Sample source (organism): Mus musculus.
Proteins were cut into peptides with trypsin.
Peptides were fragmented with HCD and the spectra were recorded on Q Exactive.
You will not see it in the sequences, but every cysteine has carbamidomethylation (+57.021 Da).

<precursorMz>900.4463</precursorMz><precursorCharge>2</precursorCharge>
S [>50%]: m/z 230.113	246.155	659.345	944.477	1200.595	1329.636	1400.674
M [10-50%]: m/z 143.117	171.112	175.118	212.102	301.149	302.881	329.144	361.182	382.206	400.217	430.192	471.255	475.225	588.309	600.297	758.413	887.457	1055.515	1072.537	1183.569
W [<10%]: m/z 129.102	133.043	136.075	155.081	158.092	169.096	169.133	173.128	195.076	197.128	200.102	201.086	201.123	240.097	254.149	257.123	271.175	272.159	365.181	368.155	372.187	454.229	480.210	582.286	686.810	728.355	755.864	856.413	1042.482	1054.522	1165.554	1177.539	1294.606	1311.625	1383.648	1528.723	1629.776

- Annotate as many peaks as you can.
  175.118 (y1), 246.155 (y2), 361.182 (y3), 475.225 (y4), 588.309 (y5), 659.345 (y6), 758.413 (y7), 887.457 (y8), 944.477 (y9), 1072.537 (y10), 1200.595 (y11), 1329.636 (y12), 1400.674 (y13), 1528.723 (y14), 1629.776 (y15), 171.112 (b2), 272.159 (b3), 400.217 (b4), 471.255 (b5), 600.297 (b6), 728.355 (b7), 856.413 (b8), 1042.482 (b10), 158.092 (y1-NH3), 1054.522 (y10-H2O), 1055.515 (y10-NH3), 1183.569 (y11-NH3), 1311.625 (y12-H2O), 1383.648 (y13-NH3), 755.864 (y14-H2O++), 254.149 (b3-H2O), 382.206 (b4-H2O), 454.229 (b5-NH3), 582.286 (b6-H2O), 143.117 (a2), 173.128 (internal VT-CO), 200.102 (internal QA), 201.086 (internal AE), 201.123 (internal VT), 212.102 (internal TQ-H2O), 230.113 (internal TQ), 257.123 (internal QQ), 301.149 (internal TQA), 329.144 (internal QAE), 430.192 (internal TQAE)

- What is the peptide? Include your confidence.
  AVTQAEQQGEVALNDAR
Assignment confidence: 99%
Lower-ranked matches: n/a

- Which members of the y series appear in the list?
  y1, y2, y3, y4, y5, y6, y7, y8, y9, y10, y11, y12, y13, y14 and y15.